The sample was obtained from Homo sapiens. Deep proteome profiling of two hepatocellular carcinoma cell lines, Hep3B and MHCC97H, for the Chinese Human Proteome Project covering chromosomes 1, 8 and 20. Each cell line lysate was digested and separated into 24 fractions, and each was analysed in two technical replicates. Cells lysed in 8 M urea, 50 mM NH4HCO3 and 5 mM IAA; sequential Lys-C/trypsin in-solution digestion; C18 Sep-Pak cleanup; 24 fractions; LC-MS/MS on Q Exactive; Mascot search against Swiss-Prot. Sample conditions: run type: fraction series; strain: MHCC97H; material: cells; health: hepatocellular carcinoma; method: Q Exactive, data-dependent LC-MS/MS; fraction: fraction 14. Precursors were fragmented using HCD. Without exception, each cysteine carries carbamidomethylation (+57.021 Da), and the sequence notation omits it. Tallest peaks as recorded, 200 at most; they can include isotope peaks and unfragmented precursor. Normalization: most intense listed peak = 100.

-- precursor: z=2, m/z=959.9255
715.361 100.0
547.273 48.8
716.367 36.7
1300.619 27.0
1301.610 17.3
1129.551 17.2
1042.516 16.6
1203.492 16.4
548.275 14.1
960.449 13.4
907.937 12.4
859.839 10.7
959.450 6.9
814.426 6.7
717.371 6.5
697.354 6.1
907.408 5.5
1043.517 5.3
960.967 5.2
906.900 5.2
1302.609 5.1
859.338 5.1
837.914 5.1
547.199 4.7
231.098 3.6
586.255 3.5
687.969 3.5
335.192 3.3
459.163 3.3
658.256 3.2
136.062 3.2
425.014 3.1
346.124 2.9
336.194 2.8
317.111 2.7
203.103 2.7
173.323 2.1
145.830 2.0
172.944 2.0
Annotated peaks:
715.361: y7
547.273: y5
716.367: y7+i
1300.619: y14
1129.551: y12
1042.516: y11
1203.492: b13
548.275: y5+i
814.426: y8
717.371: y7+2i
697.354: y7-H2O
1043.517: y11+i
547.199: b5
231.098: b2
335.192: y3
346.124: b3
317.111: int. DSN
203.103: a2
Proposed peptide: TEDSNAGNSGGNVPAPDSTK with an M+1 precursor
Confidence: 0.90
Modified residues: none
Monoisotopic mass: 1916.8348 Da
Intensity explained: 73%
Cleavages seen: 10 of 19
Protein: Golgin subfamily A member 3 (GOLGA3, Q08378)
Protein positions: 251-270
Residues whose order the peaks leave open: T1-E2, S4-N5, G7-N8, G10-N12, P14-A15, P16-D17, S18-K20